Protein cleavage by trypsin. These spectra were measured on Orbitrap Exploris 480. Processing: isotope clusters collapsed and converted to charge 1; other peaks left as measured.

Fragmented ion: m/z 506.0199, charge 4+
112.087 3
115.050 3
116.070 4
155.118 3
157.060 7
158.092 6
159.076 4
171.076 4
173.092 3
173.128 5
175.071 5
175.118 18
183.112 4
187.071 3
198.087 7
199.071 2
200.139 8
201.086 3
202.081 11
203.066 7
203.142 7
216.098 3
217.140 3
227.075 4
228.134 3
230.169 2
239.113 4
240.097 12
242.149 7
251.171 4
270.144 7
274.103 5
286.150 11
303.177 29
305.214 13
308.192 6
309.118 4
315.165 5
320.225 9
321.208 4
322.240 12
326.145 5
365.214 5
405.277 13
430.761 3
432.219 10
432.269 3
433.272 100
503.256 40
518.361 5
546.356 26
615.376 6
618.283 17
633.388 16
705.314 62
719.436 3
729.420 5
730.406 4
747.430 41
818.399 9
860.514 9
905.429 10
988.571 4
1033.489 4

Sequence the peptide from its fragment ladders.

The neutral mass is 2020.050 Da for the 4+ precursor at m/z 506.0199.

y series, C-terminal end first, starting from the mass of water plus a proton (19.018):
y1 175.118: +156.100 = R
y2 303.177: +128.059 = Q
y3 432.219: +129.042 = E
y4 503.256: +71.037 = A
y5 618.283: +115.027 = D
y6 705.314: +87.031 = S
y7 818.399: +113.085 = L/I
y8 905.429: +87.030 = S
y9 1033.489: +128.060 = Q
Gap from the last y ion to MH+: 987.57 = a gap (residues unknown)

With a proton (1.007) as the starting point, the b ladder from the N-terminus reads:
b1 433.272: +432.265 = Q with the terminal +304.21
b2 546.356: +113.084 = L/I
b3 633.388: +87.032 = S
b4 747.430: +114.042 = N
b5 860.514: +113.084 = L/I
b6 988.571: +128.057 = Q

The peptide that matches is (tmtpro)-QISNLQQSISDAEQR, with a calculated mass of 2020.051 Da. The masses do not tell L from I, so that choice is not read from the ladders.

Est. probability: 99%
Explained peaks: immonium R-NH3 at 112.09, y1-NH3 at 158.09, DA-CO internal at 159.08, AE-CO internal at 173.09, SD-CO internal at 175.07, y1 at 175.12, DA internal at 187.07, QS-H2O internal at 198.09, NL-CO internal at 200.14, AE internal at 201.09, SN internal at 202.08, SD internal at 203.07, QS internal at 216.10, NL internal at 228.13, LQ internal at 242.15, SDA internal at 274.10, y2-NH3 at 286.15, y2 at 303.18, whole tag at 305.21, ISN internal at 315.17, a1 at 405.28, y3 at 432.22, b1 at 433.27, y4 at 503.26, a2 at 518.36, b2 at 546.36, b3-H2O at 615.38, y5 at 618.28, b3 at 633.39, y6 at 705.31, a4 at 719.44, b4-H2O at 729.42, b4-NH3 at 730.41, b4 at 747.43, y7 at 818.40, b5 at 860.51, y8 at 905.43, b6 at 988.57, y9 at 1033.49